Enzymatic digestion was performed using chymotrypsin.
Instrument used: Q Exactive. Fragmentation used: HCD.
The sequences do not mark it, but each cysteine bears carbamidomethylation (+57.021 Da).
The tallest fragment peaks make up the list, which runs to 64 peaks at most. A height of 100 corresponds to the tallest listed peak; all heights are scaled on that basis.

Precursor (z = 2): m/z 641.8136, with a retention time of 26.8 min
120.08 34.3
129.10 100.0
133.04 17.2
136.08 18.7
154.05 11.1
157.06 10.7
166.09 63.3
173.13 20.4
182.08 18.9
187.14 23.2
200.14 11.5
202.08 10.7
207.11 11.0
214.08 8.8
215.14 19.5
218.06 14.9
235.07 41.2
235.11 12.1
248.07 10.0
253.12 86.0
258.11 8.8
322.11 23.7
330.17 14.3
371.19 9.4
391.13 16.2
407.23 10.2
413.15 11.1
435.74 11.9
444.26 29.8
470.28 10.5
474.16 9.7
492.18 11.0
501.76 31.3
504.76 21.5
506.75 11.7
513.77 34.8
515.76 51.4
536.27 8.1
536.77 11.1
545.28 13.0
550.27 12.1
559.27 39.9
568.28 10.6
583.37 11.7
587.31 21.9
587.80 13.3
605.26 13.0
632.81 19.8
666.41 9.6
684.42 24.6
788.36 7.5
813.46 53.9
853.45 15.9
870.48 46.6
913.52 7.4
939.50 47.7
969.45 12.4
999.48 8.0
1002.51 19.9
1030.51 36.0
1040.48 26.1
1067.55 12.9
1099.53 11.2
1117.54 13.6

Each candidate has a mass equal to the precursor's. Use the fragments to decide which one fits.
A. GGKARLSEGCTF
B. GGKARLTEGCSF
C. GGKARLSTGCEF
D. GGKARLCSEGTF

GGKARLTEGCSF (B).

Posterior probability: 99%
Peak labels: 120.08: Imm-F; 133.04: Imm-C(cam); 166.09: y1+; 187.14: internal LT-CO; 200.14: internal KA; 215.14: internal LT; 218.06: internal GC; 235.11: y2-H2O+; 248.07: internal CS; 253.12: y2+; 407.23: b8++; 413.15: y3+; 435.74: b9++; 506.75: b10-H2O++; 515.76: b10++; 550.27: b11-H2O++; 559.27: b11++; 632.81: prec-H2O++; 666.41: b7-H2O+; 684.42: b7+; 813.46: b8+; 853.45: b9-NH3+; 870.48: b9+; 969.45: y8+; 1002.51: a10+; 1030.51: b10+; 1040.48: y9+; 1099.53: b11-H2O+; 1117.54: b11+